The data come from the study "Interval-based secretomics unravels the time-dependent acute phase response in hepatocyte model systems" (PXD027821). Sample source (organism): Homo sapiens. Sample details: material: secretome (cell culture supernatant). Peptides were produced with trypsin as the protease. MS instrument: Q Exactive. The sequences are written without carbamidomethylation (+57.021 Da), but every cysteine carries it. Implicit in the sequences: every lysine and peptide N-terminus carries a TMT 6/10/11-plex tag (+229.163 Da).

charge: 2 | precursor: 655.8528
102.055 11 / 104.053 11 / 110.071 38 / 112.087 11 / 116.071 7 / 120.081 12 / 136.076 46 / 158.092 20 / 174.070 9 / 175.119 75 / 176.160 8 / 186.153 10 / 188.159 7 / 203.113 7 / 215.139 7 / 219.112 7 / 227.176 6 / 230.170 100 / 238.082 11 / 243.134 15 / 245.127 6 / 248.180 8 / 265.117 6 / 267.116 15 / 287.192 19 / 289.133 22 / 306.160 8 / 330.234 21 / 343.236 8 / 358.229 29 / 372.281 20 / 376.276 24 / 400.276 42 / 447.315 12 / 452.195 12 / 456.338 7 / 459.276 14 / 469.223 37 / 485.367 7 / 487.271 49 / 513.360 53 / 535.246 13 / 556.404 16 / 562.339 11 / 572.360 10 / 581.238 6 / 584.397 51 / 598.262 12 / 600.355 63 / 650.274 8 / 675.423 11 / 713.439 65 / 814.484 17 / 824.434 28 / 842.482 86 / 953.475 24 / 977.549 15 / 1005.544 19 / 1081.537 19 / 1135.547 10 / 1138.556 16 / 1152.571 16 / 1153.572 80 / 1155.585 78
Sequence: QELLEYMR - 99%
Calculated monoisotopic mass: 1309.6903 Da
Precursor mass error: +0.6 ppm
Backbone bonds with an ion: 7 of 7
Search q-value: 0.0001
Species: Homo sapiens
Matched peaks:
102.06: immonium E
104.05: immonium M
112.09: immonium R-NH3
136.08: immonium Y
158.09: y1-NH3+
175.12: y1+
215.14: int EL-CO
227.18: int LL
230.17: tag ion
243.13: int EL
289.13: y2-NH3+
306.16: y2+
330.23: a1+
358.23: b1+
452.20: y3-NH3+
459.28: a2+
469.22: y3+
487.27: b2+
572.36: a3+
581.24: y4-NH3+
598.26: y4+
600.36: b3+
713.44: b4+
814.48: a5+
824.43: y6+
842.48: b5+
953.48: y7+
977.55: a6+
1005.54: b6+